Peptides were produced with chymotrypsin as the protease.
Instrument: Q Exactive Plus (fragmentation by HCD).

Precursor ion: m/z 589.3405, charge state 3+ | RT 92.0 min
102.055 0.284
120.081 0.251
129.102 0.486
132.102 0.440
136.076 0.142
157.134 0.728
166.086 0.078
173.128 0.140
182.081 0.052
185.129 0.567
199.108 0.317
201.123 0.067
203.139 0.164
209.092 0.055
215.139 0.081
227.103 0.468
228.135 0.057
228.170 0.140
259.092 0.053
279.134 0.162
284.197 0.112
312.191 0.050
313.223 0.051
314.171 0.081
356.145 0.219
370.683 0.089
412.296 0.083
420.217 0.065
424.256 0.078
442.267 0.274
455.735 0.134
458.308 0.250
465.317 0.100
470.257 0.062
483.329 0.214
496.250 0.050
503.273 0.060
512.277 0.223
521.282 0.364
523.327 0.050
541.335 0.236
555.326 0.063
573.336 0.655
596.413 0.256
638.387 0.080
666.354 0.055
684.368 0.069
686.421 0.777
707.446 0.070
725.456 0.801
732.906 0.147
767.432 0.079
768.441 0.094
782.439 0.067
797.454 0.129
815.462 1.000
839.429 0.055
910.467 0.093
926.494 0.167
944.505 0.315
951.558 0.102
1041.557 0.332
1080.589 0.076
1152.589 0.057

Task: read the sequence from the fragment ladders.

A precursor at m/z 589.3405 with charge 3+ means a neutral mass of 1765.000 Da.

y-ion series, C-terminus onward, starting at 19.018 (water plus a proton):
y1 132.102: +113.084 = L/I
y2 203.139: +71.037 = A
y4 458.308: +255.169 = a mass that would fit R + V
y5 573.336: +115.028 = D
y6 686.421: +113.085 = L/I
y7 815.462: +129.041 = E
y8 944.505: +129.043 = E
y9 1041.557: +97.052 = P
MH+ minus the last y ion: 724.45 = a gap, left open

Here is the b series, read from the N-terminus and starting from a proton (1.007):
b2 185.129: +184.122 = a mass that would fit A + L/I
b3 284.197: +99.068 = V
b4 412.296: +128.099 = K
b5 483.329: +71.033 = A
b6 596.413: +113.084 = L/I
b7 725.456: +129.043 = E
b9 951.558: +226.102 = a mass that would fit E + P
b10 1080.589: +129.031 = E

Putting the steps together: <184.122>VKALEPEELD<255.169>AL. This is not a full sequence. L stands for leucine or isoleucine, which have the same mass.

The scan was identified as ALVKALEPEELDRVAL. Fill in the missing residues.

184.122: AL, 184.121 by calculation
255.169: RV, 255.170 by calculation
Its calculated mass is 1764.999 Da, and the precursor gives 1765.000.

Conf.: confident, 99%
Ion assignments:
ion	m/z
y1	132.102
y2	203.139
y4	458.308
y5	573.336
y6	686.421
y7	815.462
y8	944.505
y9	1041.557
y9++	521.282
b2	185.129
b3	284.197
b4	412.296
b5	483.329
b6	596.413
b7	725.456
b9	951.558
b10	1080.589
b13++	732.906
b14++	782.439
y5-H2O	555.326
y7-H2O	797.454
y8-H2O	926.494
y9-H2O++	512.277
y10-H2O	1152.589
b5-H2O	465.317
b7-H2O	707.446
a2	157.134
int EP-CO	199.108
int EP-H2O	209.092
int EP	227.103
int VK	228.170
int EE	259.092
int KAL	313.223
int ALE	314.171
int EPE	356.145
int KALE	442.267
immonium E	102.055